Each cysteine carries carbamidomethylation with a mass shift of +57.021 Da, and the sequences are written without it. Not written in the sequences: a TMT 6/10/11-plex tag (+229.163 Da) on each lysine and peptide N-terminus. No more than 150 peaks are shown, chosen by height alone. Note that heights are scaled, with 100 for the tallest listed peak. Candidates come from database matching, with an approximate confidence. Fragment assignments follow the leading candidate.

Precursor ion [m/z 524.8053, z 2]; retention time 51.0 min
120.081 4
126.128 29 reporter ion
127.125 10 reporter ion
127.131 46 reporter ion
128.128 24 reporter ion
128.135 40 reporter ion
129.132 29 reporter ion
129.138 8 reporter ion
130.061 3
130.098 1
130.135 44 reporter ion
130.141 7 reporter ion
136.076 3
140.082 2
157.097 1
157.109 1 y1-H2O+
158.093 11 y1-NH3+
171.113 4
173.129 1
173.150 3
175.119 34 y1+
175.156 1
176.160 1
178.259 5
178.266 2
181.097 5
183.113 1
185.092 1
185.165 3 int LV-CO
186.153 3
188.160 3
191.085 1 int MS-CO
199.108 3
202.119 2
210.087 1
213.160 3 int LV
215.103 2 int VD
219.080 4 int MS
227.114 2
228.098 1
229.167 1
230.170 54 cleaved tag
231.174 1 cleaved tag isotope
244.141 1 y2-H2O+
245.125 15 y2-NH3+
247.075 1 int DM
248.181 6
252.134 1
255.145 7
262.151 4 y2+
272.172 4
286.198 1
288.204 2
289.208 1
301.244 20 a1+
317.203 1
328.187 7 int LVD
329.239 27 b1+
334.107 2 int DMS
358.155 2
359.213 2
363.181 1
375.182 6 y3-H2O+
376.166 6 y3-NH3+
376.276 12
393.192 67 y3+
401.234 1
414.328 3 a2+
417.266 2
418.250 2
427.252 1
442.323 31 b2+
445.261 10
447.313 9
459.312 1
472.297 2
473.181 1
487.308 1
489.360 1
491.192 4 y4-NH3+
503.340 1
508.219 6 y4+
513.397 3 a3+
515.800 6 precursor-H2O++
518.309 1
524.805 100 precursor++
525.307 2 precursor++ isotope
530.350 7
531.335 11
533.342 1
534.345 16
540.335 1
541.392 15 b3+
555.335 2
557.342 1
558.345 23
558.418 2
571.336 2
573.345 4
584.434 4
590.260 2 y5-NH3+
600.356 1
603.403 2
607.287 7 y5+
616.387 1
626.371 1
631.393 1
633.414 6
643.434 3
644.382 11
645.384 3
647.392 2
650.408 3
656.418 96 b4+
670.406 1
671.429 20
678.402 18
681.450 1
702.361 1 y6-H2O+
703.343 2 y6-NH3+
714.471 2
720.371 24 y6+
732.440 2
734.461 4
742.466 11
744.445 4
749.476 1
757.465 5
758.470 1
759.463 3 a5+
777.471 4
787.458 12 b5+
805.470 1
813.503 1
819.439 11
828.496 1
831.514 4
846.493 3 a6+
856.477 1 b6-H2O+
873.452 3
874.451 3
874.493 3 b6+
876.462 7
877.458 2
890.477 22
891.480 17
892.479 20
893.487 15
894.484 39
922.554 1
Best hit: VLVDMSR (very high)
Modifications: only the fixed ones
Calculated monoisotopic mass: 1047.5950 Da
Intensity explained: 64%
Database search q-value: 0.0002
Protein: T-complex protein 1 subunit beta (Cct2, G3HZ42)
Position in protein: 83-89
Measured neutral mass: 1047.596 Da
Order not shown by the fragments: none

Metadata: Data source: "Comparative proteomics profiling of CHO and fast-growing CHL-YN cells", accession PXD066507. The sample material stems from Cricetulus griseus. Conditions of this sample: tmt channels: CHO-K1-IgG cells, CHL-YN-IgG cells, lung tissue (triplicates); fraction: 12. For digestion, trypsin was used. Fragmentation: HCD; instrument: Orbitrap Fusion Lumos.